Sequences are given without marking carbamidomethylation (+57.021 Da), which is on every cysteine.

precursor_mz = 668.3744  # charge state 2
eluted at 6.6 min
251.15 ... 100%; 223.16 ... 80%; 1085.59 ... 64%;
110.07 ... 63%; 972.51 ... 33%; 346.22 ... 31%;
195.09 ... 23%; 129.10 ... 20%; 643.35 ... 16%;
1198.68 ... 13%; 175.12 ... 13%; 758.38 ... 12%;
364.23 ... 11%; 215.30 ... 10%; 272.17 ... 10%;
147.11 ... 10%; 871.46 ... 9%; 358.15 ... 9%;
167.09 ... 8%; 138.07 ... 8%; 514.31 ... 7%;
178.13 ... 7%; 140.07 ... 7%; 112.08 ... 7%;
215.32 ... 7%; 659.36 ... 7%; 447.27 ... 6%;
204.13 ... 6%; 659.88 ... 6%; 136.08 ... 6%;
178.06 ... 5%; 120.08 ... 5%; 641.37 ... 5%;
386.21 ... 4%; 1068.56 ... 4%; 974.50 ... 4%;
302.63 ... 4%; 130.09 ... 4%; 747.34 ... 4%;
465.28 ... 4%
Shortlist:
* HLLTLDEKNPR [99%]
Modified residues: none
Molecular formula: C58H98N18O18
Error: +2.7 ppm
Matched intensity: 74%
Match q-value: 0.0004
Observed mass: 1334.734 Da
Order taken from the database: none
Annotation: 110.07 = imm(H) | 175.12 = y1 | 223.16 = a2 | 251.15 = b2 | 272.17 = y2 | 346.22 = b3-H2O | 364.23 = b3 | 386.21 = y3 | 447.27 = b4-H2O | 465.28 = b4 | 514.31 = y4 | 643.35 = y5 | 758.38 = y6 | 871.46 = y7 | 972.51 = y8 | 1068.56 = y9-NH3 | 1085.59 = y9 | 1198.68 = y10

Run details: The sample was obtained from Brachypodium distachyon. Sample conditions: material: leaf; health: healthy; extract: co-immunoprecipitation eluate, in-gel trypsin digest. The sample was digested using trypsin. Instrument used: Q Exactive HF. Fragmentation used: HCD.